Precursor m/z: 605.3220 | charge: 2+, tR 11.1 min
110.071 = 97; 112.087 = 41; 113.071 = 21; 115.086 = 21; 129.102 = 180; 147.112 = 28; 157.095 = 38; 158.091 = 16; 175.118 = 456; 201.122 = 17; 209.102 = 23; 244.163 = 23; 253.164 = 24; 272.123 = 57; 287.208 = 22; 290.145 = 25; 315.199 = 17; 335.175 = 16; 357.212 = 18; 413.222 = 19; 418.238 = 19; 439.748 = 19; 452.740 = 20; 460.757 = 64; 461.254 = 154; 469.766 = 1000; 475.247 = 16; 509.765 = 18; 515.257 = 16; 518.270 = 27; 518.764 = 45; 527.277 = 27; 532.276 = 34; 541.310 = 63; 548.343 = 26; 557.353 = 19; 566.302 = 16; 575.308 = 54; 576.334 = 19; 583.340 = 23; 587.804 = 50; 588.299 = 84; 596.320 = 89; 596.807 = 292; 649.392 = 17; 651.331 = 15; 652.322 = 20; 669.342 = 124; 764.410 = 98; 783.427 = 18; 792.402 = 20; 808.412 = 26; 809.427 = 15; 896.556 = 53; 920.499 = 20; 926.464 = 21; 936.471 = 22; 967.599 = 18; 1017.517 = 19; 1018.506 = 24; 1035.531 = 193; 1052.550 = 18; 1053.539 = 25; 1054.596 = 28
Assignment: GVDIRHNKDR
Probability: 99%
Modifications: none; Chemical formula: C49H84N20O16; Mass error: -6.6 ppm; Share of listed intensity explained: 81%; Bond coverage: 8 of 9; Order not fixed by the main ion series: G1-V2
Explained peaks: imm(H) (110.071), imm(R-NH3) (112.087), a(2) (129.102), b(2) (157.095), y(1)-NH3 (158.091), y(1) (175.118), b(3) (272.123), y(2) (290.145), y(5)^2+ (335.175), y(6)^2+ (413.222), y(3) (418.238), b(8)^2+ (460.757), y(7)-NH3^2+ (461.254), y(7)^2+ (469.766), b(9)-NH3^2+ (509.765), y(4)-NH3 (515.257), b(9)^2+ (518.270), y(8)-NH3^2+ (518.764), y(8)^2+ (527.277), y(4) (532.276), b(5) (541.310), parent-H2O^2+ (596.320), parent-NH3^2+ (596.807), y(5)-H2O (651.331), y(5)-NH3 (652.322), y(5) (669.342), a(7) (764.410), b(7) (792.402), y(6)-NH3 (808.412), b(8) (920.499), b(9)-H2O (1017.517), b(9)-NH3 (1018.506), b(9) (1035.531), y(8) (1053.539)

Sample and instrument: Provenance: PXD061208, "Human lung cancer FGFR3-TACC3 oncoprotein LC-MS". Sample source (organism): Homo sapiens. RIPA lysis, anti-FLAG M2 bead immunoprecipitation, FASP trypsin digestion; nanoLC (C18, 60 min gradient) on Orbitrap Exploris 480 with FAIMS (-40/-60 V), DDA HCD, label-free. Protease for the digest: trypsin. Which instrument and fragmentation? Orbitrap Exploris 480 and HCD.